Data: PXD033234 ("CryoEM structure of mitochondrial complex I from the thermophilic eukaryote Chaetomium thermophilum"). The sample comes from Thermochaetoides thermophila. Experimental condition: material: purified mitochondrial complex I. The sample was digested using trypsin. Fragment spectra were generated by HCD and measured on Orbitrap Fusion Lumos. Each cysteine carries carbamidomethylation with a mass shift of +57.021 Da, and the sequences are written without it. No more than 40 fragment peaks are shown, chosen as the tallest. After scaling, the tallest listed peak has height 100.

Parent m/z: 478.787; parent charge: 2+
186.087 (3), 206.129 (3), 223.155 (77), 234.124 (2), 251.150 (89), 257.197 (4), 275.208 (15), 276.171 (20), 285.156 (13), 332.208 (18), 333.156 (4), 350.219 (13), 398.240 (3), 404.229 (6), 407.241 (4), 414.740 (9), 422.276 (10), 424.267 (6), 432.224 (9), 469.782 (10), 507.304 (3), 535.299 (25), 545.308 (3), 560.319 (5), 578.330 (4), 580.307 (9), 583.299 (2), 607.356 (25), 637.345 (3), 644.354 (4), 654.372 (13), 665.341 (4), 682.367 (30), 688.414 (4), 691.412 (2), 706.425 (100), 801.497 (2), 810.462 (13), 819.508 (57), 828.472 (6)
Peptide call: HLVGQFKK
Reliability: 99%
Modifications: none; Theoretical neutral mass: 955.5603 Da; Intensity explained: 90%; Bonds covered: 7 of 7; Source protein: Iron-sulfur cluster biogenesis chaperone, mitochondrial (CTHT_0033740, G0S5V3); Protein positions: 273-280; Taxon: Chaetomium thermophilum; Measured neutral mass: 955.559 Da
Labelled peaks: 186.087 int GQ, 223.155 a2, 251.150 b2, 257.197 y2-H2O, 275.208 y2, 276.171 int FK, 285.156 int VGQ, 332.208 b3-H2O, 333.156 int GQF, 350.219 b3, 398.240 int LVGQ, 404.229 int QFK, 407.241 b4, 422.276 y3, 432.224 int VGQF, 469.782 p-H2O^2, 507.304 a5, 535.299 b5, 607.356 y5, 654.372 a6, 665.341 b6-NH3, 682.367 b6, 706.425 y6, 810.462 b7, 819.508 y7